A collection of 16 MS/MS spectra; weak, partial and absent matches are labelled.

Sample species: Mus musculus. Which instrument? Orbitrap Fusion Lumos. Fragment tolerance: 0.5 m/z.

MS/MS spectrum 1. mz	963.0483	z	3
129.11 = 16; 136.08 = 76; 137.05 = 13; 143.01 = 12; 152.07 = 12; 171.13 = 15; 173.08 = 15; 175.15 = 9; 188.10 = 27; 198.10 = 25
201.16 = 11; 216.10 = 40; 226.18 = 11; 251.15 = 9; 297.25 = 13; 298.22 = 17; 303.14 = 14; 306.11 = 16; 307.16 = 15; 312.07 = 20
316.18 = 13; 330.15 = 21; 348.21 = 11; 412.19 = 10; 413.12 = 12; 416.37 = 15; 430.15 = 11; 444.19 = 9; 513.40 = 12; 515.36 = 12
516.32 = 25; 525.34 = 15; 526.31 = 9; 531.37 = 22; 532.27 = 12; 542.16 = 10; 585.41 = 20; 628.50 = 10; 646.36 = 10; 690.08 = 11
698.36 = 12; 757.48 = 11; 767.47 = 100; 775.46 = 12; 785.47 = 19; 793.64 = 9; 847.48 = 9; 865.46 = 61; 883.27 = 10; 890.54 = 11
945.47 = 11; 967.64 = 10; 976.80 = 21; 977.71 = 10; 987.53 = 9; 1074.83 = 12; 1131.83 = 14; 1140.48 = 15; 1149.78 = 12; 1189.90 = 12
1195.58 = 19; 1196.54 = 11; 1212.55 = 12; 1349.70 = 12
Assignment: NTVDLVNTHHLHS[+79.9663]S[+79.9663]S[+79.9663]DDEDDRLK
How sure: 30%
Next best: NTVDLVNT[+79.9663]HHLHS[+79.9663]SS[+79.9663]DDEDDRLK (25%); NTVDLVNT[+79.9663]HHLHS[+79.9663]S[+79.9663]SDDEDDRLK (15%); NTVDLVNT[+79.9663]HHLHSS[+79.9663]S[+79.9663]DDEDDRLK (15%)
Same sequence; the site is what is uncertain.
Fragment assignments under the best match: 216.10 -> b2, 188.10 -> a2, 198.10 -> b2-H2O, 531.37 -> y4, 298.22 -> b3-NH3, 129.11 -> y1-H2O, 416.37 -> y3, 525.34 -> b5-H2O, 297.25 -> b3-H2O, 515.36 -> a5, 775.46 -> y6, 513.40 -> y4-H2O, 413.12 -> b4-NH3, 757.48 -> y6-H2O, 890.54 -> y7, 430.15 -> b4, 646.36 -> y5, 412.19 -> b4-H2O, 628.50 -> b15+++ or y5-H2O, 987.53 -> y8-H2O

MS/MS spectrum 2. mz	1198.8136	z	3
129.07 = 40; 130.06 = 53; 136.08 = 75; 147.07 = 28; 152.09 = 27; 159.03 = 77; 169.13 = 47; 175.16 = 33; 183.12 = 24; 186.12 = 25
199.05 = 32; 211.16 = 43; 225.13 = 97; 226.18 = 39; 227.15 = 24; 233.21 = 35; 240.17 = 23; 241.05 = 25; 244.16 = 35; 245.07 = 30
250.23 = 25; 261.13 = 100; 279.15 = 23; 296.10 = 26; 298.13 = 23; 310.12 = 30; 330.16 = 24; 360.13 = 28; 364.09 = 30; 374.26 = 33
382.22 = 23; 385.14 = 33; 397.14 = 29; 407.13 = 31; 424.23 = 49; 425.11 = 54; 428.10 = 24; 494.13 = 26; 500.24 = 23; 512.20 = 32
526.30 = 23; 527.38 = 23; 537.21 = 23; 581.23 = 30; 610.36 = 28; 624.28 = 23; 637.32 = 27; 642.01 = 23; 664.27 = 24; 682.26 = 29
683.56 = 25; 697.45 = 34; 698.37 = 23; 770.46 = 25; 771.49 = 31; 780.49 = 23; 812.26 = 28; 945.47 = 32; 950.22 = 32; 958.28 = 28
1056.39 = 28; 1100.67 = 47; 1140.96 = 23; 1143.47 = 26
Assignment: unassigned

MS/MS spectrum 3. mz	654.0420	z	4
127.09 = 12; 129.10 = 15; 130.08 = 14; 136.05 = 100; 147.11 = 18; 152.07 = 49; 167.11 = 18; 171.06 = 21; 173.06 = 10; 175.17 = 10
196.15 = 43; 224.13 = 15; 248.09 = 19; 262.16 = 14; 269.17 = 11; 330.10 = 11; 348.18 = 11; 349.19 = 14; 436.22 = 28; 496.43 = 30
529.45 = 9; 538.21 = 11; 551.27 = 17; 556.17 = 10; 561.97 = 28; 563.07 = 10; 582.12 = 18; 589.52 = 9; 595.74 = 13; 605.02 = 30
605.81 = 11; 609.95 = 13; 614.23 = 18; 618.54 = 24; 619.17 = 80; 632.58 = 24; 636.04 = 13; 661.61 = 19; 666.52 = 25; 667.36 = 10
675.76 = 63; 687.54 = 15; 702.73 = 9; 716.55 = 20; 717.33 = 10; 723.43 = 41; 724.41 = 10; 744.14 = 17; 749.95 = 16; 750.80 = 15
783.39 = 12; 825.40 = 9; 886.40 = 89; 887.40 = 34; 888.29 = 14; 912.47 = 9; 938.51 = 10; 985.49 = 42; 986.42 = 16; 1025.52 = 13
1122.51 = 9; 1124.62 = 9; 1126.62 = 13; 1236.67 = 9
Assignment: TS[+79.9663]PTSGEGTRPGGIIHVYGDDSSDK
How sure: 80%
Next best: T[+79.9663]SPTSGEGTRPGGIIHVYGDDSSDK (10%)
Same sequence; the site is what is uncertain.
Fragment assignments under the best match: 136.05 -> imm Y, 886.40 -> y8, 985.49 -> y9, 723.43 -> y7, 887.40 -> y8 iso1, 605.02 -> b12++, 436.22 -> y4, 561.97 -> y10++, 618.54 -> y11++, 171.06 -> b2-H3PO4, 716.55 -> y21+++, 147.11 -> y1, 551.27 -> y5, 986.42 -> y9 iso1, 129.10 -> y1-H2O, 687.54 -> y20+++, 262.16 -> y2, 349.19 -> y3, 269.17 -> b2, 348.18 -> b3-H2O, 556.17 -> b12-H3PO4++, 724.41 -> y7 iso1, 175.17 -> y3++, 1122.51 -> y10

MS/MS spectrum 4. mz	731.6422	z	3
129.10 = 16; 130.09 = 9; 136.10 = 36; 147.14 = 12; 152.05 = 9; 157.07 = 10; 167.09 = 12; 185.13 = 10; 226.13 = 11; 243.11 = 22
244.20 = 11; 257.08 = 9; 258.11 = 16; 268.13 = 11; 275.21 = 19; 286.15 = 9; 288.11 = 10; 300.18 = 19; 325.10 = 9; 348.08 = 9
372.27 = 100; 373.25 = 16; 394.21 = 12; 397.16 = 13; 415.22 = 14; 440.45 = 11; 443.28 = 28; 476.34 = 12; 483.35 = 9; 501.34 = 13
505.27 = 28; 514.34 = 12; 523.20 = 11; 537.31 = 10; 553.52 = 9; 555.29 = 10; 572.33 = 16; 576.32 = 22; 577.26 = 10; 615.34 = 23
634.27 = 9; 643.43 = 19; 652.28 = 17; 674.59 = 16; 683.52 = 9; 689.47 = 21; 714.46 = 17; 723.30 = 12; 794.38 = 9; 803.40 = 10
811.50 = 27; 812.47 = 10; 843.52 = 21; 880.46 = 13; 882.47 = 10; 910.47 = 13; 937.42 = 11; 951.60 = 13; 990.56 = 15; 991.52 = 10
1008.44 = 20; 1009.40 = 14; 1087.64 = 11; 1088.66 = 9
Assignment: S[+79.9663]TERS[+79.9663]QEGAPSTLLADDQK
How sure: 40%
Next best: S[+79.9663]T[+79.9663]ERSQEGAPSTLLADDQK (30%); ST[+79.9663]ERS[+79.9663]QEGAPSTLLADDQK (25%)
Same sequence; the site is what is uncertain.
Fragment assignments under the best match: 372.27 -> y3-H2O, 505.27 -> y4, 576.32 -> y5, 689.47 -> y6, 1008.44 -> b9-H3PO4, 300.18 -> b3-H3PO4, 275.21 -> y2, 129.10 -> y1-H2O, 990.56 -> y9, 1009.40 -> b9-H3PO4 iso1, 880.46 -> b7-H3PO4, 147.14 -> y1, 1087.64 -> y10, 937.42 -> b8-H3PO4, 577.26 -> y5 iso1, 991.52 -> y9 iso1, 1088.66 -> y10 iso1, 553.52 -> b10-H3PO4++ or b9++

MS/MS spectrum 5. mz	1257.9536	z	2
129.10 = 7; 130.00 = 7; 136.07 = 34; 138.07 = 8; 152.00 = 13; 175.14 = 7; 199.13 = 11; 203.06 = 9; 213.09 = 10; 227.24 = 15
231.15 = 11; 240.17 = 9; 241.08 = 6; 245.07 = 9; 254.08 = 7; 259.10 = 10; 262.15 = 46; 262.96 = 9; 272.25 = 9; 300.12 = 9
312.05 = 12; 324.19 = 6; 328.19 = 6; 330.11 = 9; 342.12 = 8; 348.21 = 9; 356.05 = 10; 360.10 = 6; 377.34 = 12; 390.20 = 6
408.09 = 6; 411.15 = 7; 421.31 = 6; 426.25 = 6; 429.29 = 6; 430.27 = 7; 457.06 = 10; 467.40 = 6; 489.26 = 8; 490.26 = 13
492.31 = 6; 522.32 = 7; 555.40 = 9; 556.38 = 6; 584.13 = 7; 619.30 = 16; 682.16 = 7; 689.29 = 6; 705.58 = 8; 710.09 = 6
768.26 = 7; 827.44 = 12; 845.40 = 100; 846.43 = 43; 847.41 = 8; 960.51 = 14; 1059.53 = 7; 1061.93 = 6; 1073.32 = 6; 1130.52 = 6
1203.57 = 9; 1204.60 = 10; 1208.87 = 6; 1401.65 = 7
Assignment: no peptide assigned

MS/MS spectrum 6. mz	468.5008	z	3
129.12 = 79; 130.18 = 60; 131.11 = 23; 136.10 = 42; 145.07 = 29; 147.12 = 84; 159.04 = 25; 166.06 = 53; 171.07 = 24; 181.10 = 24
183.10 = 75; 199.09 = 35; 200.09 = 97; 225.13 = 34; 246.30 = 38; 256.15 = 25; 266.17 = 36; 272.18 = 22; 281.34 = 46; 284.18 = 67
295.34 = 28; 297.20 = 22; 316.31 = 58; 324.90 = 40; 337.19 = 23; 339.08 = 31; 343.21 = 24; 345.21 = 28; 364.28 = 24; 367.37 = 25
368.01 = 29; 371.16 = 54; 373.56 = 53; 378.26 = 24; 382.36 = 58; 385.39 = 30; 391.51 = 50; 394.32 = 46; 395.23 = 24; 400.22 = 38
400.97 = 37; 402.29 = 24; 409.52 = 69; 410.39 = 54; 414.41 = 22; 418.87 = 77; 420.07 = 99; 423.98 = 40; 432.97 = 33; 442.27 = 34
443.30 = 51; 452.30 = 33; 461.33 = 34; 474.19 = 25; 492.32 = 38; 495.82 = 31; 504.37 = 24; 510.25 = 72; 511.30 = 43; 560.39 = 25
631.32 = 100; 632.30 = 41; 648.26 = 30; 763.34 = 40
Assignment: AQS[+79.9663]GTDSS[+79.9663]PEHK
How sure: 60%
Next best: AQSGTDS[+79.9663]S[+79.9663]PEHK (20%); AQSGT[+79.9663]DSS[+79.9663]PEHK (10%)
Same sequence; the site is what is uncertain.
Fragment assignments under the best match: 200.09 -> b2, 147.12 -> y1, 129.12 -> y1-H2O, 510.25 -> y4, 284.18 -> y2, 423.98 -> b4, 339.08 -> a3, 364.28 -> b7++, 402.29 -> y10+++

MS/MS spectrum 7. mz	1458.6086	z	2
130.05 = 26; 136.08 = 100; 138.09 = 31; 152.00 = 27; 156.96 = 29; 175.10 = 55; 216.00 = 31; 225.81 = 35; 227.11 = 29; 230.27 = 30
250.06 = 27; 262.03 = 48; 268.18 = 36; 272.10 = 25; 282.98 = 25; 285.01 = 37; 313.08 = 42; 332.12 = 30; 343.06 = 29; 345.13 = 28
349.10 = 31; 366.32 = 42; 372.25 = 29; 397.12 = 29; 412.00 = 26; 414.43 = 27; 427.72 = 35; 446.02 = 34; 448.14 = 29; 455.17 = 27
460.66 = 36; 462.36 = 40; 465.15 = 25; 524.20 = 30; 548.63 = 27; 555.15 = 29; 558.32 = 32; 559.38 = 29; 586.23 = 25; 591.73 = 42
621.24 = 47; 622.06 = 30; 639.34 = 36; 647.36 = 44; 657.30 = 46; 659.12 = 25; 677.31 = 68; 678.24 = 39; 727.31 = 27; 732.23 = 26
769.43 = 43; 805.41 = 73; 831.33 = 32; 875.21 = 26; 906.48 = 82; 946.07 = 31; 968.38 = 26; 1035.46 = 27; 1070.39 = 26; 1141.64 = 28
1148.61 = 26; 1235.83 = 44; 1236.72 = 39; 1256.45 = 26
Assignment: SQS[+79.9663]SEGVSSLSSS[+79.9663]PSNSLETQSQSLSR
How sure: 15%
Next best: SQSS[+79.9663]EGVSSLSSS[+79.9663]PSNSLETQSQSLSR (10%); SQS[+79.9663]SEGVSSLSS[+79.9663]SPSNSLETQSQSLSR (5%); S[+79.9663]QSSEGVSSLSSS[+79.9663]PSNSLETQSQSLSR (5%); something else (65%)
Same sequence; the site is what is uncertain.
Fragment assignments under the best match: 906.48 -> y8, 805.41 -> y7, 677.31 -> y6, 175.10 -> y1, 262.03 -> y2, 657.30 -> b7-H3PO4, 462.36 -> y4, 678.24 -> y6 iso1, 285.01 -> b3-H3PO4, 831.33 -> b9-H3PO4, 558.32 -> b6-H3PO4, 216.00 -> b2, 372.25 -> b4-H3PO4, 727.31 -> a7, 1035.46 -> y9, 1148.61 -> y10

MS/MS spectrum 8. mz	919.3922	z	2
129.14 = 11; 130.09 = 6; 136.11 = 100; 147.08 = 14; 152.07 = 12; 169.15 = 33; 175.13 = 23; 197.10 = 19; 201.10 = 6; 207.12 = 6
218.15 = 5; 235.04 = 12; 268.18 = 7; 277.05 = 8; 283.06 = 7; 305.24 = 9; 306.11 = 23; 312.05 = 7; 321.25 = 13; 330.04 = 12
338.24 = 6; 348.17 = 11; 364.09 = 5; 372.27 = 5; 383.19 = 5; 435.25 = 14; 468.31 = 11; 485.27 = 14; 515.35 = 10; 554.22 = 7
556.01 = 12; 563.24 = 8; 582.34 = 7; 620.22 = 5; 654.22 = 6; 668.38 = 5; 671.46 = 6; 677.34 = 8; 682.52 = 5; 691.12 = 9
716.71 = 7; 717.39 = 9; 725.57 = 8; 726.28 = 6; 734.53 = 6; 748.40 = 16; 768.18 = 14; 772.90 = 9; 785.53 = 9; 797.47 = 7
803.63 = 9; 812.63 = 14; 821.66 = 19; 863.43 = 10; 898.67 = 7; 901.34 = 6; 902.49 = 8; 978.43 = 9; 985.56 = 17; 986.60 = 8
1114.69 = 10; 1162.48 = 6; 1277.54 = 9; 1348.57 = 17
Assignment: SSS[+79.9663]S[+79.9663]SQESLNRPLSAK
How sure: 30%
Next best: SSS[+79.9663]SS[+79.9663]QESLNRPLSAK (25%); SSSS[+79.9663]S[+79.9663]QESLNRPLSAK (20%); S[+79.9663]SSS[+79.9663]SQESLNRPLSAK (5%); something else (20%)
Same sequence; the site is what is uncertain.
Fragment assignments under the best match: 175.13 -> b2, 985.56 -> y9, 147.08 -> a2 or y1, 129.14 -> y1-H2O, 1114.69 -> y10, 515.35 -> y5, 785.53 -> y7, 305.24 -> y3, 986.60 -> y9 iso1, 898.67 -> y8, 797.47 -> b15-H3PO4++, 671.46 -> y6, 201.10 -> y2-NH3, 218.15 -> y2

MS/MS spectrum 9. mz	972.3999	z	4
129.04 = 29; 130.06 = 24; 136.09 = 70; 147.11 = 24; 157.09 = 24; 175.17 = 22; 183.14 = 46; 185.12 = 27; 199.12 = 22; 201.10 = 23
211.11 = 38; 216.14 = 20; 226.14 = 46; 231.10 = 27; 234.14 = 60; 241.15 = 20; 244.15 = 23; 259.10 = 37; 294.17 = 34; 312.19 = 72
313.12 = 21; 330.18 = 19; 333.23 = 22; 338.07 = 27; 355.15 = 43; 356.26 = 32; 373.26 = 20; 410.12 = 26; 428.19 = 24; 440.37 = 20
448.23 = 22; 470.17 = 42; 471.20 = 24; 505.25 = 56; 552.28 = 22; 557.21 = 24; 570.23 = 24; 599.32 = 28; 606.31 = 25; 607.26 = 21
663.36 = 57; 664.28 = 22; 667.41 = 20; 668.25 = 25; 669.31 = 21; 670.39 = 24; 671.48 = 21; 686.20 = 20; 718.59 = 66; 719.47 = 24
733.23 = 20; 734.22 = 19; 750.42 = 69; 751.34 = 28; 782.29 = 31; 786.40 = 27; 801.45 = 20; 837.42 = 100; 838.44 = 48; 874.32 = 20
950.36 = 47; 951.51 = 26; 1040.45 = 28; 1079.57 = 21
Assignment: no confident match

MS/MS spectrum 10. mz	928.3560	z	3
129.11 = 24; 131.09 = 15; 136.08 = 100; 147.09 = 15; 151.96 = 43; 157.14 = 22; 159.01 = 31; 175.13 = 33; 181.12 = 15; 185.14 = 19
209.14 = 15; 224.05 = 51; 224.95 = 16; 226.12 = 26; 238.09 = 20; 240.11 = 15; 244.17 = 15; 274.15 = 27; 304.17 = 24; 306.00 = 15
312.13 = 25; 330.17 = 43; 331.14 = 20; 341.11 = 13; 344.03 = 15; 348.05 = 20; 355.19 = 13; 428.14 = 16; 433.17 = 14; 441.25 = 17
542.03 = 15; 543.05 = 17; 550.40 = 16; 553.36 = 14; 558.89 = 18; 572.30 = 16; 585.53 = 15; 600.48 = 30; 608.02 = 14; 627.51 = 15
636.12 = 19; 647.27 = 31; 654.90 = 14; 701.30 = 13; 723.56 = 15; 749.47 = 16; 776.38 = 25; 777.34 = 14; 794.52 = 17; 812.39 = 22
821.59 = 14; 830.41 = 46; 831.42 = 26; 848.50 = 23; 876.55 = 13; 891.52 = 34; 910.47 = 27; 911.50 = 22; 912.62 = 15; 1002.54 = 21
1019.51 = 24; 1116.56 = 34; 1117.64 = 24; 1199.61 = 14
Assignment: SADAGS[+79.9663]QKDSDDSAAT[+79.9663]PQDETIEER
How sure: 45%
Next best: SADAGSQKDSDDS[+79.9663]AAT[+79.9663]PQDETIEER (25%); SADAGSQKDS[+79.9663]DDSAAT[+79.9663]PQDETIEER (15%); something else (15%)
Same sequence; the site is what is uncertain.
Fragment assignments under the best match: 1116.56 -> y9, 891.52 -> y7, 175.13 -> y1, 647.27 -> y5, 159.01 -> b2, 600.48 -> y10-H3PO4++, 274.15 -> b3, 776.38 -> y6, 304.17 -> y2, 1019.51 -> y8, 1117.64 -> y9 iso1, 157.14 -> y1-H2O, 558.89 -> y9++, 131.09 -> a2, 821.59 -> y14++, 777.34 -> y6 iso1, 433.17 -> y3, 1199.61 -> y10-H3PO4

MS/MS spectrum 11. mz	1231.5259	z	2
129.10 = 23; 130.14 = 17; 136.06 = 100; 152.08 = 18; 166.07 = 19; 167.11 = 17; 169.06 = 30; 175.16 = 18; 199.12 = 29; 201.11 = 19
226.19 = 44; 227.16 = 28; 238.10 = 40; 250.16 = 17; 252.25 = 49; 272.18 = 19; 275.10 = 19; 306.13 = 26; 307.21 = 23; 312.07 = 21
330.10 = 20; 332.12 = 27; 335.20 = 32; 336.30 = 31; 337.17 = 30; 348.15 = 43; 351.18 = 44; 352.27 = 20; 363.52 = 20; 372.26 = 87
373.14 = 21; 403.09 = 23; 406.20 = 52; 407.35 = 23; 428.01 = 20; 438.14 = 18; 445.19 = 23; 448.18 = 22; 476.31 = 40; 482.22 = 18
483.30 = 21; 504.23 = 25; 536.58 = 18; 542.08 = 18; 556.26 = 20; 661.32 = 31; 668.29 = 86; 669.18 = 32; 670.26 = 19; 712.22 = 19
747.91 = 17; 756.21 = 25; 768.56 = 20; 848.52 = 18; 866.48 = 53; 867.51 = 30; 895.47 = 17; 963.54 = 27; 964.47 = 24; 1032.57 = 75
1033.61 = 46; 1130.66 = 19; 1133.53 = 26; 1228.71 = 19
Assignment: none found

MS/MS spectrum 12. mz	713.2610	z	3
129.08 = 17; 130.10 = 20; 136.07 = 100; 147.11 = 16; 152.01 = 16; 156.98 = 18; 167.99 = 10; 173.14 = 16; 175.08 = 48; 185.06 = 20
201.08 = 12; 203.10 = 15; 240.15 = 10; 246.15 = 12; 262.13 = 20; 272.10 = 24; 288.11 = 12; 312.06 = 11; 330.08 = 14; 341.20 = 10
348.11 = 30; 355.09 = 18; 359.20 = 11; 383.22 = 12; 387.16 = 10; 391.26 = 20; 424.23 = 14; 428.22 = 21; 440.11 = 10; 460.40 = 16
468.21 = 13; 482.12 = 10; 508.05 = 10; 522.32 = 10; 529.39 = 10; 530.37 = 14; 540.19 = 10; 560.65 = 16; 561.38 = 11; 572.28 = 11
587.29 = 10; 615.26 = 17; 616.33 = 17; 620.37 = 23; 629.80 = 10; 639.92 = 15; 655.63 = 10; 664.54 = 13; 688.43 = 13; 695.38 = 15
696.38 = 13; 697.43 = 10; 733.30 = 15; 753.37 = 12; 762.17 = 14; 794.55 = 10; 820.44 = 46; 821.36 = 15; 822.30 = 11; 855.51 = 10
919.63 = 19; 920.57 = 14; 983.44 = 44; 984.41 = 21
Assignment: DSDS[+79.9663]MEDTGHYSINDESR
How sure: 85%
Next best: DS[+79.9663]DSMEDTGHYSINDESR (10%)
Same sequence; the site is what is uncertain.
Fragment assignments under the best match: 136.07 -> imm Y, 175.08 -> y1 or a2, 820.44 -> y7, 983.44 -> y8, 620.37 -> y5, 984.41 -> y8 iso1, 185.06 -> b2-H2O, 391.26 -> y3, 262.13 -> y2, 919.63 -> y16-H3PO4++, 733.30 -> y6, 821.36 -> y7 iso1, 639.92 -> y11++, 203.10 -> b2, 762.17 -> b7-H3PO4 or y13++, 387.16 -> b4-H3PO4, 529.39 -> b10-H3PO4++

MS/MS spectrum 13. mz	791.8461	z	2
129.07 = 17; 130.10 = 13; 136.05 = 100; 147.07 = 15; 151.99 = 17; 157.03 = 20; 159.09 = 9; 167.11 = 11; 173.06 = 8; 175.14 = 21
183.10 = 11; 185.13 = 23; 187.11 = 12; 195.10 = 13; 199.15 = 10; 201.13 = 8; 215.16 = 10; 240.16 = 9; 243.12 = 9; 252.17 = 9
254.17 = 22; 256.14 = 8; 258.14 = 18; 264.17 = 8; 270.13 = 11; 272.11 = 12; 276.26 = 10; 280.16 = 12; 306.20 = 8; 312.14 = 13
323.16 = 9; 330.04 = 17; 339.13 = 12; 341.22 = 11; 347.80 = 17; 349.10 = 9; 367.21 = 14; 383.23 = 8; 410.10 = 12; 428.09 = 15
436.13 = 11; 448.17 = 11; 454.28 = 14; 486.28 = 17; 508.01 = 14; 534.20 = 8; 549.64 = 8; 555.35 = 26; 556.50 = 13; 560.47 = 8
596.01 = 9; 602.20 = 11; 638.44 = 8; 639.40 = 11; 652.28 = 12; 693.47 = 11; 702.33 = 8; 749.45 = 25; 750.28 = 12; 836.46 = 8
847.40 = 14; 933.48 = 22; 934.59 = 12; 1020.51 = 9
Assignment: SPSLS[+79.9663]PSPPS[+79.9663]PIEK
How sure: 60%
Next best: SPS[+79.9663]LSPSPPS[+79.9663]PIEK (25%); S[+79.9663]PSLSPSPPS[+79.9663]PIEK (10%)
Same sequence; the site is what is uncertain.
Fragment assignments under the best match: 555.35 -> y5-H3PO4, 749.45 -> y7-H3PO4, 185.13 -> b2, 254.17 -> b3-H2O, 933.48 -> y9-H3PO4, 157.03 -> a2, 258.14 -> y2-H2O, 486.28 -> y4, 129.07 -> y1-H2O, 147.07 -> y1, 454.28 -> b5-H3PO4, 367.21 -> b4-H2O, 847.40 -> y7, 272.11 -> b3, 652.28 -> y6-H3PO4, 167.11 -> b2-H2O, 276.26 -> y2, 534.20 -> b5-H2O, 836.46 -> y8-H3PO4, 638.44 -> b7-H3PO4

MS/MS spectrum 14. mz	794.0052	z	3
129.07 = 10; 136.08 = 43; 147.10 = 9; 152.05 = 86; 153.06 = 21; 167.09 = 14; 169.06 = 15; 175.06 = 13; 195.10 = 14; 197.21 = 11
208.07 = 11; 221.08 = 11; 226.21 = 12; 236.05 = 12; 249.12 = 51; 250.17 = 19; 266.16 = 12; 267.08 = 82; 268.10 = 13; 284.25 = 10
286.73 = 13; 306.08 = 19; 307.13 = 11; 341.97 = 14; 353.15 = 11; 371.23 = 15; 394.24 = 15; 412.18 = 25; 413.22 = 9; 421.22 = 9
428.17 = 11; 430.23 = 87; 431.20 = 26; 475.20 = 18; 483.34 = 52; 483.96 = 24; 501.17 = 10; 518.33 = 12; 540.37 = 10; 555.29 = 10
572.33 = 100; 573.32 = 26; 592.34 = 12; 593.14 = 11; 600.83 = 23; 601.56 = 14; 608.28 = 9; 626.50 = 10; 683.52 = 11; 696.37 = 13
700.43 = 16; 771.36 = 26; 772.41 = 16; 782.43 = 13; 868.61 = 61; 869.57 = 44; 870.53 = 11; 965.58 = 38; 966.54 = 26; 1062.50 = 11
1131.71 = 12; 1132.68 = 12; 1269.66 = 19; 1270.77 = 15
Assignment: EHYPVSS[+79.9663]PSS[+79.9663]PSPPAQPGGVSR
How sure: 35%
Next best: EHYPVSS[+79.9663]PSSPS[+79.9663]PPAQPGGVSR (25%); EHYPVSSPSS[+79.9663]PS[+79.9663]PPAQPGGVSR (10%); EHYPVS[+79.9663]SPSS[+79.9663]PSPPAQPGGVSR (10%); something else (20%)
Same sequence; the site is what is uncertain.
Fragment assignments under the best match: 572.33 -> y6, 430.23 -> b3, 267.08 -> b2, 868.61 -> y9, 483.34 -> y10++, 249.12 -> b2-H2O, 869.57 -> y9 iso1, 136.08 -> imm Y, 965.58 -> y10, 771.36 -> y8, 966.54 -> y10 iso1, 573.32 -> y6 iso1, 431.20 -> b3 iso1, 412.18 -> b3-H2O, 483.96 -> b9-H3PO4++, 475.20 -> y5, 700.43 -> y7, 772.41 -> y8 iso1, 286.73 -> y6++, 782.43 -> b7-H3PO4, 175.06 -> y1, 555.29 -> y6-NH3, 608.28 -> b5-H2O, 413.22 -> b3-H2O iso1

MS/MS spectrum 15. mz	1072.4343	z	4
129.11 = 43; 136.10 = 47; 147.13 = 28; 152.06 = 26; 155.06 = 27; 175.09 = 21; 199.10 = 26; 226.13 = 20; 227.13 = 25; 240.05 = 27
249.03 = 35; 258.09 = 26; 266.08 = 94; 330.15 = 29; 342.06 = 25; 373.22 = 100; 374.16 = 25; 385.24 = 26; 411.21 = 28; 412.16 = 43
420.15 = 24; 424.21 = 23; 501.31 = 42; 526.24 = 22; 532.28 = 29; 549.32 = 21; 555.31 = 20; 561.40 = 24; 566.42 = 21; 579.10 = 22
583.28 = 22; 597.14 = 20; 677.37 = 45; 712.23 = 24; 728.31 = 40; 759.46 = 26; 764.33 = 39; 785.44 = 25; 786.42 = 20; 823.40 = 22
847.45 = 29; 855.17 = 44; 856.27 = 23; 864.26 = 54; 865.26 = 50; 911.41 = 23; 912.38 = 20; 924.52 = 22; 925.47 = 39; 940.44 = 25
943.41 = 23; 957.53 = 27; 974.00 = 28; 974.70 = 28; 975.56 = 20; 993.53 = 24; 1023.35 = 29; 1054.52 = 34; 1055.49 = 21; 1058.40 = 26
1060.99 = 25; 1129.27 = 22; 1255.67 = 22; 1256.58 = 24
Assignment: unassigned

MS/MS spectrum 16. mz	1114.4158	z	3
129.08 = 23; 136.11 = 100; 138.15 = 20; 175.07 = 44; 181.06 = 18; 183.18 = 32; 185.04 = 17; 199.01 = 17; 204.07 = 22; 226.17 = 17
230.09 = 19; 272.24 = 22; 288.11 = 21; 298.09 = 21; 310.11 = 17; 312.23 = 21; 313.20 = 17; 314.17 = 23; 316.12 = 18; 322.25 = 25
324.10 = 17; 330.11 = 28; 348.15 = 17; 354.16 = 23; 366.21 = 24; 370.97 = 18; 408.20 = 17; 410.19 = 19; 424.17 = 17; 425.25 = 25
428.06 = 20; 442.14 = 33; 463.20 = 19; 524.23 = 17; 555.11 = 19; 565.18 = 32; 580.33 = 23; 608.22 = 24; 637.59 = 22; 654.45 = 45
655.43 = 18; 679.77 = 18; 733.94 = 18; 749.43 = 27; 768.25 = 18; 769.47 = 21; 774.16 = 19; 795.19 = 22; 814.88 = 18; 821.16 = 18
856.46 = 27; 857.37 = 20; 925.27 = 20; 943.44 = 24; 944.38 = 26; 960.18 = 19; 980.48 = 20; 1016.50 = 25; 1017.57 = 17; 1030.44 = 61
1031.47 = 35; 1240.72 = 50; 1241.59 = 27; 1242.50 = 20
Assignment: none found